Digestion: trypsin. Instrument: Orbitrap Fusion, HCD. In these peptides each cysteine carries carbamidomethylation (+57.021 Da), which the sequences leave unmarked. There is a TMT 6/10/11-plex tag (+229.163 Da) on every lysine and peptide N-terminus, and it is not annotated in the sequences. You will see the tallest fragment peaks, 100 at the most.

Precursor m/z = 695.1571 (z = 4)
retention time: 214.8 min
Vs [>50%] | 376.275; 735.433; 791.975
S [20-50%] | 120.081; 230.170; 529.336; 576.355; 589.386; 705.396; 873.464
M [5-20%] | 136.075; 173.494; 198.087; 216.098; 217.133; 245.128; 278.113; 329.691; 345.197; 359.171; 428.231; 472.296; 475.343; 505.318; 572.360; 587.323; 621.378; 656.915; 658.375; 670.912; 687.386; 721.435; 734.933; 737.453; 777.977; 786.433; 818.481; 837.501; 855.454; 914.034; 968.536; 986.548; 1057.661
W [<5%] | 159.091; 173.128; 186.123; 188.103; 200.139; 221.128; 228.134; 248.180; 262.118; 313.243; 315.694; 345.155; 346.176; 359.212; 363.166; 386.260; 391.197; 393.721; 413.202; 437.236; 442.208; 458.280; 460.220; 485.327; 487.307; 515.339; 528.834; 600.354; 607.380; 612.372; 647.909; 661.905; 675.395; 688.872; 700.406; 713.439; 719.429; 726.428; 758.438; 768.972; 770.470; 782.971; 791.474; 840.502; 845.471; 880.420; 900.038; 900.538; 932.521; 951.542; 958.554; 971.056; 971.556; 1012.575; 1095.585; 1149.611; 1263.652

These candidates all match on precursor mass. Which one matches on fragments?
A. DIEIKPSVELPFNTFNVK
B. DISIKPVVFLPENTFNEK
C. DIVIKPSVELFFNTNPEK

Candidate A. Matched b and y ions by option: 18 for A, 4 for B and 4 for C.

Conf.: almost certain
Explained peaks:
- F immonium, 120.081
- internal-NT-CO, 188.103
- internal-NT-H2O, 198.087
- internal-NT, 216.098
- internal-PF-CO, 217.133
- cleaved tag, 230.170
- internal-PF, 245.128
- internal-FN, 262.118
- internal-FNT-H2O, 345.155
- b1, 345.197
- internal-PFN, 359.171
- internal-FNT, 363.166
- y1, 376.275
- internal-PSVE, 413.202
- b2, 458.280
- internal-PFNT, 460.220
- y2, 475.343
- b5++, 529.336
- y3-NH3, 572.360
- b3, 587.323
- y3, 589.386
- b7-H2O++, 612.372
- b7++, 621.378
- b8-H2O++, 661.905
- b8++, 670.912
- b4, 700.406
- y4-NH3, 719.429
- b9-H2O++, 726.428
- b9++, 735.433
- b10-H2O++, 782.971
- b10++, 791.975
- y5, 837.501
- b11++, 840.502
- b12++, 914.034
- y6, 951.542
- b13++, 971.056
- b13++ iso1, 971.556
- b14-H2O++, 1012.575
- b5, 1057.661